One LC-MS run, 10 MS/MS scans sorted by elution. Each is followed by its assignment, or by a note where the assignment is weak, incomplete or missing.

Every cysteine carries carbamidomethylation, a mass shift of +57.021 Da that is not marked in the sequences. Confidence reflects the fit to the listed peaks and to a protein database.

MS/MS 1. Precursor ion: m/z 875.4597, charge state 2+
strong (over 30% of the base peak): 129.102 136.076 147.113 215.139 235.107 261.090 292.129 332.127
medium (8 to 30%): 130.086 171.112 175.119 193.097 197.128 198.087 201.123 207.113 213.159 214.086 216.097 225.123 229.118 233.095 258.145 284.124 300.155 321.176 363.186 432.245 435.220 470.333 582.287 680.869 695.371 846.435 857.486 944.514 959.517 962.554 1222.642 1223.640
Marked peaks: none
What it could be: none found

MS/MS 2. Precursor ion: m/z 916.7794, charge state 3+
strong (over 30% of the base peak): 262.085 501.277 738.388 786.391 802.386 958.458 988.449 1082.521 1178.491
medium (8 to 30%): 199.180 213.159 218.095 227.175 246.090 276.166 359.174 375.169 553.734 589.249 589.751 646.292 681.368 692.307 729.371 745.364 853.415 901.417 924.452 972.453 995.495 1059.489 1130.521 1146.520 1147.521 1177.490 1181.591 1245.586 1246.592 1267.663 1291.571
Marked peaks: none
What it could be: no peptide assigned

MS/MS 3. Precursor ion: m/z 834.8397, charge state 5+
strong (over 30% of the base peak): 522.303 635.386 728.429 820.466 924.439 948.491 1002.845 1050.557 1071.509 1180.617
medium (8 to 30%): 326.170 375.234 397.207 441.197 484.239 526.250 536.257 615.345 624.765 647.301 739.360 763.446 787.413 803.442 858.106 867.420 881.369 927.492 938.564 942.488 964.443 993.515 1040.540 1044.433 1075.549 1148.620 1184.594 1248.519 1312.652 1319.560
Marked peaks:
| m/z | ion |
|---|---|
| 326.170 | int(IPD) |
| 375.234 | y3 |
| 484.239 | int(PDLTG) |
| 522.303 | y4 |
| 615.345 | b6 |
| 635.386 | y5 |
| 647.301 | int(PDLTGY) |
| 728.429 | b7 |
| 763.446 | y6 |
| 787.413 | b21+++ |
| 803.442 | y7-NH3 |
| 820.466 | y7 |
| 858.106 | b23+++ |
| 938.564 | b9 |
| 948.491 | b26+++ |
| 1002.845 | b27+++ |
| 1040.540 | b28+++ |
| 1050.557 | y9 |
| 1075.549 | b19++ |
| 1180.617 | b21++ |
What it could be: {"KGSITQIPILTM(+15.99)PEDDRTHPIPDLTGYITEGQIFLSR isolated at M+1": "fairly confident"}

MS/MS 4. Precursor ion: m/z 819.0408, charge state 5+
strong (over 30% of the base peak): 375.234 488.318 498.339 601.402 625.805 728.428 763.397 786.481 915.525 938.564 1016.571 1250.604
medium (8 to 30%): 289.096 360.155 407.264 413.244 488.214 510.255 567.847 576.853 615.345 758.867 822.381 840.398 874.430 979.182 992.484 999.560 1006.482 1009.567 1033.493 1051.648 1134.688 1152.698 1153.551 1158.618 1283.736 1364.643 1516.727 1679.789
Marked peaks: none
What it could be: unidentified

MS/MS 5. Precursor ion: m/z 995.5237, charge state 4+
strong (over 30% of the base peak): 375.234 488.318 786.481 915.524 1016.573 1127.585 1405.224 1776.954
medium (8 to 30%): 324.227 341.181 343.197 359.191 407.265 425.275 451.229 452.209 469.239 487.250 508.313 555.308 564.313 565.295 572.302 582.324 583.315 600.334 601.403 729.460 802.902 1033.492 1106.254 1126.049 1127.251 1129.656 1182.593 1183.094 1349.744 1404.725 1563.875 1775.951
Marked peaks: none
What it could be: unknown

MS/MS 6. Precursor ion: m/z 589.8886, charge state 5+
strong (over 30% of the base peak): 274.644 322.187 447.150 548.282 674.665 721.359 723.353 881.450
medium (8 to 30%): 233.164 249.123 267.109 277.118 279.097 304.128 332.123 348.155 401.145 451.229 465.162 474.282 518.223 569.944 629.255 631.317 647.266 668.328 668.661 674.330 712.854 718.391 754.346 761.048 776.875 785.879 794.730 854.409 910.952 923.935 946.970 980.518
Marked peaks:
| m/z | ion |
|---|---|
| 249.123 | int(FE-CO) |
| 274.644 | y4++ |
| 277.118 | int(FE) |
| 279.097 | int(YD) |
| 322.187 | y2 |
| 332.123 | b3-H2O |
| 348.155 | int(FEA) |
| 447.150 | b4-H2O |
| 451.229 | y3 |
| 465.162 | b4 |
| 548.282 | y4 |
| 569.944 | y15+++ |
| 631.317 | y17+++ |
| 647.266 | b6-H2O |
| 674.330 | y18+++ |
| 674.665 | y18+++ isotope |
| 718.391 | y6 |
| 723.353 | y19+++ |
| 761.048 | y20+++ |
| 776.875 | y14-H2O++ |
| 785.879 | y14++ |
| 794.730 | y21+++ |
| 854.409 | y15++ |
| 881.450 | y7 |
| 910.952 | y16++ |
| 980.518 | y8 |
What it could be: {"EGYDVTIFEALHEPGGVLVYGIPEFR with a potassium ion in place of a proton (+37.956 Da); the site is not settled": "fairly confident"}

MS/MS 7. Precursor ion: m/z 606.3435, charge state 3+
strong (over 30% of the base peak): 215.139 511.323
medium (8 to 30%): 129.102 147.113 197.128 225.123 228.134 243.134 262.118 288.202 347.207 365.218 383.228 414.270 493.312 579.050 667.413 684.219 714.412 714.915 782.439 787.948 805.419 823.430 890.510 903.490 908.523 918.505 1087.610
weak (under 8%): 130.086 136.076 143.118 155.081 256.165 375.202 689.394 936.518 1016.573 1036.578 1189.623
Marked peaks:
| m/z | ion |
|---|---|
| 129.102 | y1-H2O |
| 130.086 | y1-NH3 |
| 147.113 | y1 |
| 155.081 | int(PG) |
| 197.128 | int(VP) |
| 215.139 | a2 |
| 225.123 | b2-H2O |
| 228.134 | int(GGL) |
| 243.134 | b2 |
| 256.165 | y5++ |
| 262.118 | int(FGG) |
| 365.218 | int(PPGI) |
| 375.202 | int(LFGG) |
| 414.270 | y4 |
| 511.323 | y5 |
| 667.413 | y7 |
| 714.412 | y15++ |
| 714.915 | y15++ isotope |
| 787.948 | y16++ |
| 903.490 | y9 |
| 1016.573 | y10 |
| 1087.610 | y11 |
| 1189.623 | b12-H2O |
What it could be: {"ELFGGLIAIVDGVPPGIK with a sodium ion in place of a proton (+21.982 Da) (unlocalised)": "fairly confident"}

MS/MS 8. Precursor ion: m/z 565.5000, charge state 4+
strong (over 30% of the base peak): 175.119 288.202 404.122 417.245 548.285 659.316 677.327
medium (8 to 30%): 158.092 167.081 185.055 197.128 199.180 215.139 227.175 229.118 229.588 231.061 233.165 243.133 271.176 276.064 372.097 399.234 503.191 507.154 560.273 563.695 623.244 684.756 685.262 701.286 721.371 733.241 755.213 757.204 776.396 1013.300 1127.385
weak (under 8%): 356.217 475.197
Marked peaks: none
What it could be: not identified

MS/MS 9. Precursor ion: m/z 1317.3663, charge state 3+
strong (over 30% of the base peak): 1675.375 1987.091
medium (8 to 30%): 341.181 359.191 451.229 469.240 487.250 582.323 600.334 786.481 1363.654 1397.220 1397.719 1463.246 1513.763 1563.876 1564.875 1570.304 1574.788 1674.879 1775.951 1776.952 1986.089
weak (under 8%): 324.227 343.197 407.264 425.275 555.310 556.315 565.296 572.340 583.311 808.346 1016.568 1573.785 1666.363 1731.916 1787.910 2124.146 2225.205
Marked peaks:
| m/z | ion |
|---|---|
| 324.227 | int(LPI) |
| 341.181 | b4-H2O |
| 343.197 | int(ITQ) |
| 359.191 | b4 |
| 425.275 | int(PILT) |
| 469.240 | b5-H2O |
| 487.250 | b5 |
| 556.315 | int(PILTM) |
| 572.340 | a6 |
| 582.323 | b6-H2O |
| 583.311 | b6-NH3 |
| 600.334 | b6 |
| 786.481 | y7 |
| 1016.568 | y9 |
| 1397.220 | y25++ |
| 1397.719 | y25++ isotope |
| 1563.876 | y14 |
| 1564.875 | y14 isotope |
| 1666.363 | y30-NH3++ |
| 1674.879 | y30++ |
| 1675.375 | y30++ isotope |
| 1775.951 | y16 |
| 1776.952 | y16 isotope |
| 1986.089 | y18 |
| 1987.091 | y18 isotope |
What it could be: {"GSITQLPILTMPEDDITHPIPDLTGYITEGQIILSR isolated at M+2": "tentative", "GSITQIPILTMPEDDKTHPIPDLTGYITEGQVILSR isolated at M+1": "doubtful"}
More than one peptide fits the precursor and some of the fragments.

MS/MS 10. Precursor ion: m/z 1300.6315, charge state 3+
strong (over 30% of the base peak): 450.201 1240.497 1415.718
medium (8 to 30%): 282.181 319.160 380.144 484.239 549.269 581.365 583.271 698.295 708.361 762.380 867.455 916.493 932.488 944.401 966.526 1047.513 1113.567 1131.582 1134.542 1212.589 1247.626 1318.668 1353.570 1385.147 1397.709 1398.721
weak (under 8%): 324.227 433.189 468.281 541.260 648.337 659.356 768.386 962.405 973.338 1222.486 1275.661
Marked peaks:
| m/z | ion |
|---|---|
| 282.181 | int(IPA) |
| 319.160 | y3 |
| 324.227 | int(PIL) |
| 380.144 | int(DYT) |
| 433.189 | b4 |
| 450.201 | y4 |
| 468.281 | int(PILSG) |
| 484.239 | int(PALSD) |
| 541.260 | int(PALSDG) |
| 549.269 | y5 |
| 581.365 | int(PILSGI) |
| 583.271 | int(PGIGEE) |
| 648.337 | y6 |
| 659.356 | b6 |
| 708.361 | y14++ |
| 762.380 | y7 |
| 916.493 | b9 |
| 932.488 | y9 |
| 1047.513 | y10 |
| 1113.567 | b12-H2O |
| 1131.582 | b12 |
| 1134.542 | y11 |
| 1247.626 | y12 |
| 1318.668 | y13 |
| 1397.709 | y14-H2O |
| 1398.721 | y14-H2O isotope |
| 1415.718 | y14 |
What it could be: {"GFMPILSGIGSAPGIGEEDYTYDIPALSDGINVVMN(+0.98)GK isolated at M+1": "tentative"}

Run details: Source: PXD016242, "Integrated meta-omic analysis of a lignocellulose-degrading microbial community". Sample conditions: organism: SEM1b microbial consortium (Ruminiclostridium thermocellum, Coprothermobacter proteolyticus, Methanothermobacter thermautotrophicus and others); material: cells from culture; medium: spruce cellulose medium; time: 18 h. Protease: trypsin. MS/MS on Q Exactive, fragmentation by HCD.